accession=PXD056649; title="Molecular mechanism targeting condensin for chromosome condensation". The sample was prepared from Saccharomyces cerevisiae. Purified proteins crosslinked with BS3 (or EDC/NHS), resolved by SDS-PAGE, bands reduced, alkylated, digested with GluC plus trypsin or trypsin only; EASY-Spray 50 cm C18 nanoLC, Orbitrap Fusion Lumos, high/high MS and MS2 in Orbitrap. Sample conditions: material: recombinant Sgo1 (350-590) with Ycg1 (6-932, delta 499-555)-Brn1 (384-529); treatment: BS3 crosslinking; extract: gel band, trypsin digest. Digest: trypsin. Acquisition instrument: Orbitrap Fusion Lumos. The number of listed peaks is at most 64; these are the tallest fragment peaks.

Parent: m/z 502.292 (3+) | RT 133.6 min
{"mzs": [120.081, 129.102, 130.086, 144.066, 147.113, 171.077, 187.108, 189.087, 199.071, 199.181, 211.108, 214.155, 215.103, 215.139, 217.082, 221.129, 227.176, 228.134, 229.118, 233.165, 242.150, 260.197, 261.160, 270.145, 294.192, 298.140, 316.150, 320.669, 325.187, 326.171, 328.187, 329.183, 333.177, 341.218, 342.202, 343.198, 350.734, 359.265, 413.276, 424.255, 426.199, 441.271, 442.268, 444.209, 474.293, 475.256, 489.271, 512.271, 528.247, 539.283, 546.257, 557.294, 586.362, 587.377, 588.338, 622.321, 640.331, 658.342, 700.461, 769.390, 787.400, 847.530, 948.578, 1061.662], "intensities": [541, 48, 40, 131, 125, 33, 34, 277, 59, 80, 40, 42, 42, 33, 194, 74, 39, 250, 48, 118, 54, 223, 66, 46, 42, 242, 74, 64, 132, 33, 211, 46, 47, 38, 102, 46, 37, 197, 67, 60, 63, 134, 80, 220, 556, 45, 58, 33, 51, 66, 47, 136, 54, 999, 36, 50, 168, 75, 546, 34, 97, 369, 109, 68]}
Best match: DTVQLTFLIDVLK
Est. probability: 99%
Modified residues: none
Chemical formula: C70H117N15O21
Calculated mass: 1503.8548 Da
Intensity explained: 89%
Residues the ladder does not order: D1-T2
Ion assignments:
120.081: immonium F
129.102: y1-H2O
130.086: y1-NH3
147.113: y1
187.108: int. DV-CO
189.087: a2
199.071: b2-H2O
199.181: int. LI-CO
214.155: int. QL-CO
215.103: int. DV
215.139: int. LT
217.082: b2
227.176: int. LI
228.134: int. VQ
229.118: int. ID
233.165: int. FL-CO
242.150: int. QL
260.197: y2
261.160: int. FL
294.192: y5 2+
298.140: b3-H2O
316.150: b3
325.187: int. QLT-H2O
328.187: int. IDV
329.183: int. TVQ
341.218: int. VQL
342.202: int. LID
343.198: int. QLT
350.734: y6 2+
359.265: y3
426.199: b4-H2O
441.271: int. LIDV
442.268: int. TVQL
444.209: b4
474.293: y4
489.271: int. FLID
539.283: b5-H2O
557.294: b5
586.362: y10-H2O 2+
587.377: y5
640.331: b6-H2O
658.342: b6
700.461: y6
787.400: b7-H2O
847.530: y7
948.578: y8
1061.662: y9